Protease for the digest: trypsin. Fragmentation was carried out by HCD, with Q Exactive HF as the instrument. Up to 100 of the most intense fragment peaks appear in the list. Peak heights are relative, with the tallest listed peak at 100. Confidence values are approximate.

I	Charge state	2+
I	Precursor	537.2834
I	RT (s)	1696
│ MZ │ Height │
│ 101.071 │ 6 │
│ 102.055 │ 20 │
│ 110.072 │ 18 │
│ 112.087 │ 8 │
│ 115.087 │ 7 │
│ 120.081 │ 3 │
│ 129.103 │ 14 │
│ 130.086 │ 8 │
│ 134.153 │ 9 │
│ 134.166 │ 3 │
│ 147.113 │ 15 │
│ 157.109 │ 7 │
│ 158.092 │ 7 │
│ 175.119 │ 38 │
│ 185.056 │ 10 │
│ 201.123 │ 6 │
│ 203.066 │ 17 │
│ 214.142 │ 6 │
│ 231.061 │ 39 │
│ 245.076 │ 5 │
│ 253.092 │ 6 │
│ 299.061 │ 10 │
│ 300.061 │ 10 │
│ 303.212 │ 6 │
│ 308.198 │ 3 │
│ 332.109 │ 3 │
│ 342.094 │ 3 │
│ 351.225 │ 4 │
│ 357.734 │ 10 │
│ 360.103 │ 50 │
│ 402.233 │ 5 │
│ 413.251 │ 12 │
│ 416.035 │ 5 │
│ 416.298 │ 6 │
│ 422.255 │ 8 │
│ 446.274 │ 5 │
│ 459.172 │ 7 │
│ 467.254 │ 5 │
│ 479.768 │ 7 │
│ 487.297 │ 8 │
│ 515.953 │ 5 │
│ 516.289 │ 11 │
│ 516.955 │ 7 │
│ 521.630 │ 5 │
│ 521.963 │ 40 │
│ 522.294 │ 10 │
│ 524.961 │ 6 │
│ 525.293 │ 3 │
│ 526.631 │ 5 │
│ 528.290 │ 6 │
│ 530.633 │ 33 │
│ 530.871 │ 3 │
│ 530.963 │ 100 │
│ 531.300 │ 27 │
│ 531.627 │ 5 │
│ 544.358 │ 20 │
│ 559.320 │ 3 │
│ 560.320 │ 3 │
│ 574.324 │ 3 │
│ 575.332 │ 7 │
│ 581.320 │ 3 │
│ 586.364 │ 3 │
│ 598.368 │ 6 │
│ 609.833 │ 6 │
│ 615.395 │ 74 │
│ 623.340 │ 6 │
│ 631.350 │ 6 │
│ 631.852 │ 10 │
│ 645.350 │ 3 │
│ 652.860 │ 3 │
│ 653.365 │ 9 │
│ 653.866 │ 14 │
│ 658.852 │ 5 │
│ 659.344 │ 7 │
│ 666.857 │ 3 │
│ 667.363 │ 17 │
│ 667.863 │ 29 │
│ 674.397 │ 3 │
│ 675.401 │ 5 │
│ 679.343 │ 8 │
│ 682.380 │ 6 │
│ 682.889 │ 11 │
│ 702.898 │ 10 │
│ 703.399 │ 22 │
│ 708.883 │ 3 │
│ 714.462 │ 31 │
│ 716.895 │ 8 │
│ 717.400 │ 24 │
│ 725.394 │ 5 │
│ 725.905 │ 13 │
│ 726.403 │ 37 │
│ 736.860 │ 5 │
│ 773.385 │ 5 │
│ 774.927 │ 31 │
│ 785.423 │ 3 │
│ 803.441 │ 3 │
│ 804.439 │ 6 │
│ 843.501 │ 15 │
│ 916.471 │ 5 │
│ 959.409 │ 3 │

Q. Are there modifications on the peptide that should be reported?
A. No modification to report.

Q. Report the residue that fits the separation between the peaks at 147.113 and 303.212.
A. The interval measures 156.099 and matches arginine (R), residue mass 156.101.

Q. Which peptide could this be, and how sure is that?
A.
#1 DDEVAQLRK: 99%

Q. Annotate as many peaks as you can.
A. {"y5": 615.395, "b3": 360.103, "b2": 231.061, "y6": 714.462, "imm E": 102.055, "y4": 544.358, "a2": 203.066, "y7": 843.501, "y1": 147.113, "y1-H2O": 129.103, "y7-H2O^2": 413.251, "y6^2": 357.734, "imm R-NH3": 112.087, "y7^2": 422.255, "y1-NH3": 130.086, "b4": 459.172, "y8^2": 479.768, "imm Q": 101.071, "y3": 416.298, "y2": 303.212, "y5-NH3": 598.368, "b3-H2O": 342.094, "a3": 332.109, "y5^2": 308.198}

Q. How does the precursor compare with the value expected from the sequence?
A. Theoretical m/z = 537.2829, thus error = +0.9 ppm.